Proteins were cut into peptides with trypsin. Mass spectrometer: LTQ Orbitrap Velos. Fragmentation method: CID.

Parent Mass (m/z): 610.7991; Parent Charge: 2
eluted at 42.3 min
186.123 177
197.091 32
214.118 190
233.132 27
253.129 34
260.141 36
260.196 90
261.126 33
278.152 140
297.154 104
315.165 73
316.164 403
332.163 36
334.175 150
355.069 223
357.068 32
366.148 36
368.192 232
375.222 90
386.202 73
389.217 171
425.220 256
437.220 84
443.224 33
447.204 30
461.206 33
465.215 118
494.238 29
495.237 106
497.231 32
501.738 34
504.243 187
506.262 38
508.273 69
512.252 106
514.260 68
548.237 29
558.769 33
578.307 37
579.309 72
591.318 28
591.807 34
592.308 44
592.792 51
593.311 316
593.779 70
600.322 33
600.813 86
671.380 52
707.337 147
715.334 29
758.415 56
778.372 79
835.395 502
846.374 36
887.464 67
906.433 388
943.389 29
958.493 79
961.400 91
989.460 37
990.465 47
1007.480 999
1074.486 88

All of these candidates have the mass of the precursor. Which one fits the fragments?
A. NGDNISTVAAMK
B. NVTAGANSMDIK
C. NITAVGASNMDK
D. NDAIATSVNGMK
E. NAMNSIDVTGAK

The answer is NVTAGANSMDIK, option B. Matched b and y ions per candidate: 2 for A, 18 for B, 2 for C, 2 for D and 1 for E.

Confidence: firm, 98%
Fragment assignments: 186.123 -> a2; 197.091 -> b2-NH3; 214.118 -> b2; 260.196 -> y2; 297.154 -> b3-H2O; 315.165 -> b3; 368.192 -> b4-H2O; 375.222 -> y3; 386.202 -> b4; 443.224 -> b5; 495.237 -> y10-H2O 2+; 497.231 -> b6-NH3; 504.243 -> y10 2+; 506.262 -> y4; 514.260 -> b6; 707.337 -> y6; 715.334 -> b8; 778.372 -> y7; 835.395 -> y8; 846.374 -> b9; 906.433 -> y9; 943.389 -> b10-H2O; 961.400 -> b10; 989.460 -> y10-H2O; 990.465 -> y10-H2O 13C; 1007.480 -> y10; 1074.486 -> b11